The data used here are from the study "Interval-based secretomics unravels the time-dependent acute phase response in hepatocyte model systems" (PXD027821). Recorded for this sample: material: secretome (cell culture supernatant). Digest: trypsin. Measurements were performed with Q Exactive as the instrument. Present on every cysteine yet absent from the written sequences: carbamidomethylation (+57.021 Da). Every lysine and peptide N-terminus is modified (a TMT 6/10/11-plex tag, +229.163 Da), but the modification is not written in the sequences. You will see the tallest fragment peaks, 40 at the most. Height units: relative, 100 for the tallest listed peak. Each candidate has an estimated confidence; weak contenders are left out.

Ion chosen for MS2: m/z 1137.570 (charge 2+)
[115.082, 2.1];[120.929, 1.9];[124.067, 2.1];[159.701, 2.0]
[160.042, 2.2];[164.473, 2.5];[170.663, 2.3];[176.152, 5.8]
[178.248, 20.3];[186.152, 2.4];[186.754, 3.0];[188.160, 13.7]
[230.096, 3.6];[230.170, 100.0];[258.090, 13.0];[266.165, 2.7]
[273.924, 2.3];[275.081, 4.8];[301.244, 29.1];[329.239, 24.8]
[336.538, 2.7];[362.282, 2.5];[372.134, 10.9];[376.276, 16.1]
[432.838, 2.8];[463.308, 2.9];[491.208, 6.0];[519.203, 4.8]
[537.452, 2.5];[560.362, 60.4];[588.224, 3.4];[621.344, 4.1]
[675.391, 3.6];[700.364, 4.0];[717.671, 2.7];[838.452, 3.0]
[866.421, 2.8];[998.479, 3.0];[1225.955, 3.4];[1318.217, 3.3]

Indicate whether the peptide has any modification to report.
The answer is no.

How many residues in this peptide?
16 residues long.

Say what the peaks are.
376.276 (y1); 463.308 (y2); 560.362 (y3); 675.391 (y4); 838.452 (y5); 998.479 (y6); 329.239 (b1); 700.364 (b4); 301.244 (a1); 372.134 (internal PCN); 519.203 (internal PCNF); 230.170 (intact tag)

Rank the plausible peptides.
VPCNFSVTAACYDPSK (near certain, 99%)

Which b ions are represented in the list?
b1 and b4.